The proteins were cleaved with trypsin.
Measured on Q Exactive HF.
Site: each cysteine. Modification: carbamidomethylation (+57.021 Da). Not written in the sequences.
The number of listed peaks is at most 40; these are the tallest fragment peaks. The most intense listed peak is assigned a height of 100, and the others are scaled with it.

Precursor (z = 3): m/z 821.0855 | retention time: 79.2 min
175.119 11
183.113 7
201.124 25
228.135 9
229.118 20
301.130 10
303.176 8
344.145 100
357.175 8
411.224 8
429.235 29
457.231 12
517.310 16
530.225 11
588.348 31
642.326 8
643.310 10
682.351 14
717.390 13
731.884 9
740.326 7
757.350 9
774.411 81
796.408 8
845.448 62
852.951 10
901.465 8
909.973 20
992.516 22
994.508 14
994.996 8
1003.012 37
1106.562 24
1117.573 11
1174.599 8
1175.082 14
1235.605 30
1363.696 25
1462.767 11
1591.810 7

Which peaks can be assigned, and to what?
{"175.12": "y1", "303.18": "y2", "517.31": "y4", "588.35": "y5", "717.39": "y6", "774.41": "y7", "845.45": "y8", "992.52": "y9", "1106.56": "y10", "1235.61": "y11", "1363.70": "y12", "682.35": "y12++", "1462.77": "y13", "731.88": "y13++", "1591.81": "y14", "796.41": "y14++", "852.95": "y15++", "909.97": "y16++", "1003.01": "y17++", "229.12": "b2", "344.15": "b3", "457.23": "b4", "643.31": "b5", "757.35": "b6", "901.47": "y16-NH3++", "994.51": "y17-NH3++", "740.33": "b6-NH3", "201.12": "a2", "429.24": "a4", "228.14": "internal NL", "301.13": "internal WN", "357.18": "internal NLE", "530.23": "internal DDIW"}

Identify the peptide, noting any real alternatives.
IDDIWNLEVKENFAGEATLQR [99%]

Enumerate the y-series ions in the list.
y1, y2, y4, y5, y6, y7, y8, y9, y10, y11, y12, y13, y14, y15, y16 and y17.

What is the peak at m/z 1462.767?
For m/z 1462.767, the assignment is y13: the last 13 residues (VKENFAGEATLQR), charge 1+.